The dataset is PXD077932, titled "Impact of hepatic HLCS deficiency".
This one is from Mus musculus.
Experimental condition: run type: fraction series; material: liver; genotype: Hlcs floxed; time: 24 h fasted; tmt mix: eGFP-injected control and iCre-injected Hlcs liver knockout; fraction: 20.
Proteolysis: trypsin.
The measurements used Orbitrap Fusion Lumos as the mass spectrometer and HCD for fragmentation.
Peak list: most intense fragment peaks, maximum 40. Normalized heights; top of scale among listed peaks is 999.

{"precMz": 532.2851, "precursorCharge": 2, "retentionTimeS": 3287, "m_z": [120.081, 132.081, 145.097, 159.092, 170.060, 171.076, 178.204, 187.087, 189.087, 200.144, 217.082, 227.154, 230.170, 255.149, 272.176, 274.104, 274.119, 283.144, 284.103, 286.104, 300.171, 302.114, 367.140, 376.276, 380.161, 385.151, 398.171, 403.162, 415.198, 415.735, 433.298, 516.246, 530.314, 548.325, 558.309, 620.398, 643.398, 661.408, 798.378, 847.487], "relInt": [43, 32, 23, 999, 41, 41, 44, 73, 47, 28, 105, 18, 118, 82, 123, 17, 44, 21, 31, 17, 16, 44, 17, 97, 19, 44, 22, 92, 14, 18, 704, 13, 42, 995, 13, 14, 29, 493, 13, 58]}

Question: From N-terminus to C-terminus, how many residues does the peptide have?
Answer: Residues: 7.

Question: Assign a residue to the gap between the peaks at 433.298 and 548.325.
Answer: The peaks are 115.027 apart, matching aspartate (D) with residue mass 115.027.

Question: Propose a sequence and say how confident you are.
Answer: [Acetyl]-M[Oxidation]VNIDGK[TMT6plex]
Posterior probability: 0.85

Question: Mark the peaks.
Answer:
376.276	y1
433.298	y2
548.325	y3
661.408	y4
403.162	b3
516.246	b4
530.314	y3-18
643.398	y4-18
385.151	b3-18
230.170	whole tag

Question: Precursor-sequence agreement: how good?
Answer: The calculated m/z comes out at 532.2864, for an error of -2.4 ppm.

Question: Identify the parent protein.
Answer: Ras-related protein Rab-2B (Rab2b, P59279), residues 47 to 53.

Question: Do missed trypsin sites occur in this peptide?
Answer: None.

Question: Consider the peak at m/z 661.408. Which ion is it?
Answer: m/z 661.408 is due to y4, that is, the last 4 residues (IDGK), charge 1+.